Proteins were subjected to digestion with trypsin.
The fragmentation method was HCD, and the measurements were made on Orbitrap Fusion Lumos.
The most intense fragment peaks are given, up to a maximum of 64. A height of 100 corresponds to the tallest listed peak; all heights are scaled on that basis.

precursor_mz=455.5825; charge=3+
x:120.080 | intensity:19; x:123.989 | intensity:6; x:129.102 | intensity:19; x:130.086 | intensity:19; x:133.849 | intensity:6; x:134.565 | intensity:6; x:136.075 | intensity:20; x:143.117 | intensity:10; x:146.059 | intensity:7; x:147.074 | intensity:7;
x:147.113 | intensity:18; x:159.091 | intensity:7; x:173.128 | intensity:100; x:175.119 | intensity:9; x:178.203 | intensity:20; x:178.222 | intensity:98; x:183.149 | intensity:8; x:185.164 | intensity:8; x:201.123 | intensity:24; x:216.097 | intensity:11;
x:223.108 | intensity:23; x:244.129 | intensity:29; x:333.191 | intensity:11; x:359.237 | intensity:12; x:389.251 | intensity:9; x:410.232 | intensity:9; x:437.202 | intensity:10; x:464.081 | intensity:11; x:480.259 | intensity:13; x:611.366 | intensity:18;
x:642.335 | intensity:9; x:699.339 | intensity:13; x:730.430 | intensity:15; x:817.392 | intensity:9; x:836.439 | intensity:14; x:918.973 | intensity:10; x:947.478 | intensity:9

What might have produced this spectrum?
SLLSQNK[+114.0429]FWK
ID confidence: 99%

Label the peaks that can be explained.
immonium F (120.080) | y1-H2O+ (129.102) | y1-NH3+ (130.086) | y1+ (147.113) | immonium W (159.091) | a2+ (173.128) | b2+ (201.123) | y2+ (333.191) | y3+ (480.259) | y5+ (836.439) | y6-NH3+ (947.478)

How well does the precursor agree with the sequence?
Taking 455.5822 as the calculated m/z, the error equals +0.6 ppm.

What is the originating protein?
E3 ubiquitin-protein ligase listerin (LTN1, O94822), residues 253 to 262.

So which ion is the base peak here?
At m/z 173.128: a2+, corresponding to the first 2 residues (SL), charge 1+, minus CO.